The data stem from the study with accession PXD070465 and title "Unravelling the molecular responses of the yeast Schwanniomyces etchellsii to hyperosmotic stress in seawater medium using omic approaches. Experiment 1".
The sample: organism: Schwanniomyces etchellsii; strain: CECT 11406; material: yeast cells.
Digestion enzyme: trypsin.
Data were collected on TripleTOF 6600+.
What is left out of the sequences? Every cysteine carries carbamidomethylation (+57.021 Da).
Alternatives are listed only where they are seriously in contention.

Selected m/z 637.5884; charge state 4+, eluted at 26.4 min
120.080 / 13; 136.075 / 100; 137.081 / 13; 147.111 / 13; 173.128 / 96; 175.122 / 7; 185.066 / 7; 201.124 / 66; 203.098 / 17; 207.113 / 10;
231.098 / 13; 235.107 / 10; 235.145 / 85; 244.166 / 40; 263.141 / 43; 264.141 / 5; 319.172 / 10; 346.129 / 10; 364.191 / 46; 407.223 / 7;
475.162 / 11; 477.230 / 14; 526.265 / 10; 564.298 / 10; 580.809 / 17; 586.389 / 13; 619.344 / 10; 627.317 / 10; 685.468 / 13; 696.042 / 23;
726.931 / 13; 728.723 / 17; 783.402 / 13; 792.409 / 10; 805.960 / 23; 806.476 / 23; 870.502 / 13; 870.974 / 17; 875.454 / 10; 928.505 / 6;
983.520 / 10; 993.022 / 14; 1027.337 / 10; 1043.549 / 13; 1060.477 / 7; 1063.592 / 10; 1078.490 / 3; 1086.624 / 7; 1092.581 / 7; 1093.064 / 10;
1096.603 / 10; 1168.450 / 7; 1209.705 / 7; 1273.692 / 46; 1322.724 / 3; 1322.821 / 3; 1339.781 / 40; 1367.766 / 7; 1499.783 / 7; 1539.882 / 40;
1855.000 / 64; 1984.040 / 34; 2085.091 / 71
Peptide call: SLYVTEDEASIPRPFKIDELPK
Estimated confidence: confident, 99%
Next best: none found
Chemical formula: C116H183N27O37 | Precursor error: -0.9 ppm | Explained intensity: 66% | Backbone bonds with an ion: 13 of 21 | Precursor neutral mass: 2546.324 Da | Order not fixed by the main ion series: S1-L2, P12-R13, P14-L20
Fragment ions: imm F 120.08; imm Y 136.08; y(1) 147.11; a(2) 173.13; b(2) 201.12; int(TE) 231.10; int(YV-CO) 235.15; y(2) 244.17; int(YV) 263.14; b(3) 364.19; b(5) 564.30; y(12)^2 726.93; y(19)^3 728.72; y(14)^2 805.96; y(15)^2 870.50; y(17)-H2O^2 983.52; y(9) 1086.62; y(19)^2 1092.58; y(11) 1339.78; y(13) 1539.88; y(16) 1855.00; y(17) 1984.04; y(18) 2085.09